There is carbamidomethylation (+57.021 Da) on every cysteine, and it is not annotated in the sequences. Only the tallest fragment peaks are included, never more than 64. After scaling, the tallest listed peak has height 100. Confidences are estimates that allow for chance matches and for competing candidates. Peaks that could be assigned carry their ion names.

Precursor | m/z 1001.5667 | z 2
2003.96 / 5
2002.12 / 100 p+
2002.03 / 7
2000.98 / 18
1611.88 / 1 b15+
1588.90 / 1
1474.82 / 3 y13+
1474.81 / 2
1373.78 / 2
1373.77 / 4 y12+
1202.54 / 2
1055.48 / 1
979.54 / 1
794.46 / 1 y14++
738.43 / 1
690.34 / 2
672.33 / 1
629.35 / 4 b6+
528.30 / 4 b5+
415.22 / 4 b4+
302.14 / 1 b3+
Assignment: SDVIITPTITKDIVN[Deamidated]IMK
Confidence: 0.80
Neutral mass: 2001.119 Da

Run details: The sample is from Chryseobacterium nematophagum. Recorded for this sample: material: culture supernatant (secreted proteins); genotype: wild type; time: overnight culture; extract: TCA precipitation. The digest was prepared with trypsin. The mass spectrometer was timsTOF HT.